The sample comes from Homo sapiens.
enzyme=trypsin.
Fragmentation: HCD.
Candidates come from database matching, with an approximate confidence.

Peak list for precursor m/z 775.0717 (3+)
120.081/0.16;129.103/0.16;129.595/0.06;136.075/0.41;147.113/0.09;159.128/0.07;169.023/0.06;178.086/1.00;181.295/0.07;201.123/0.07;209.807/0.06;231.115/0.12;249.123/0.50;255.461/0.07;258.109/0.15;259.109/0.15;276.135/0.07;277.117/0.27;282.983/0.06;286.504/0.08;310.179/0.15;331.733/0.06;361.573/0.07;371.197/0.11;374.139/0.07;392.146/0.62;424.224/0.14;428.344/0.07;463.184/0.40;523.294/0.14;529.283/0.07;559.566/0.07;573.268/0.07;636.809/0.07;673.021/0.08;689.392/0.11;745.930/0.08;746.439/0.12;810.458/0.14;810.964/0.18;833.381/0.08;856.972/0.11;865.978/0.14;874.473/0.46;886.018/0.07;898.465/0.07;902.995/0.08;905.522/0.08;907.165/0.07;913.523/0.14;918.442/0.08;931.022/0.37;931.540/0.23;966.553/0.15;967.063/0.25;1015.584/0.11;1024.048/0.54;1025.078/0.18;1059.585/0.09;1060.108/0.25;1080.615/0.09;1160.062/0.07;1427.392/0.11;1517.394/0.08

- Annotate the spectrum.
  147.113 -> y1, 310.179 -> y2, 424.224 -> y3, 523.294 -> y4, 689.392 -> y11^2, 745.930 -> y12^2, 810.458 -> y13^2, 874.473 -> y14^2, 931.022 -> y15^2, 966.553 -> y16^2, 1024.048 -> y17^2, 1059.585 -> y18^2, 277.117 -> b2, 392.146 -> b3, 463.184 -> b4, 833.381 -> b7, 129.103 -> y1-18, 865.978 -> y14-17^2, 259.109 -> b2-18, 374.139 -> b3-18, 178.086 -> a1, 249.123 -> a2, 201.123 -> internal-TV, 258.109 -> internal-QE, 371.197 -> internal-LQE, 136.075 -> immonium Y, 810.964 -> y13^2+i, 967.063 -> y16^2+i

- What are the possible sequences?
  [Acetyl]-YADALQEIIQERNLTVNYK
Estimated confidence: confident
Competing matches: nothing close

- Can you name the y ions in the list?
  y1, y2, y3, y4, y11, y12, y13, y14, y15, y16, y17 and y18.